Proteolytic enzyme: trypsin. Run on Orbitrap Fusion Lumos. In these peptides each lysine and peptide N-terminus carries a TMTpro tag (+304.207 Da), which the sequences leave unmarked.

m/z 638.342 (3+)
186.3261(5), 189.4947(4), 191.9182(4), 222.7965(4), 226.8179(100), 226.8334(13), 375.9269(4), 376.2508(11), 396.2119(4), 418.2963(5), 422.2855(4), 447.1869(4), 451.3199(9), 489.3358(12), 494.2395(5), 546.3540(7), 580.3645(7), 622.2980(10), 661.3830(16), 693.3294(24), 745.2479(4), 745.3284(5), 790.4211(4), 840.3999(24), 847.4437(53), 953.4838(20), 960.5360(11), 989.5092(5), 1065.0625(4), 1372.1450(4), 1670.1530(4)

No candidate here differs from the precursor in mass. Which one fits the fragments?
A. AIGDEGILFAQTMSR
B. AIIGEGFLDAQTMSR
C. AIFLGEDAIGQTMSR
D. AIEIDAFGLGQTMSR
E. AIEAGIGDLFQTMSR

Answer: A (AIGDEGILFAQTMSR). b and y ion matches: 12 for A, 5 for B, 4 for C, 4 for D and 4 for E.

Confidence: 99%
Assignments: 376.25 is b1 | 489.34 is b2 | 494.24 is y4 | 546.35 is b3 | 622.30 is y5 | 661.38 is b4 | 693.33 is y6 | 790.42 is b5 | 840.40 is y7 | 847.44 is b6 | 953.48 is y8 | 960.54 is b7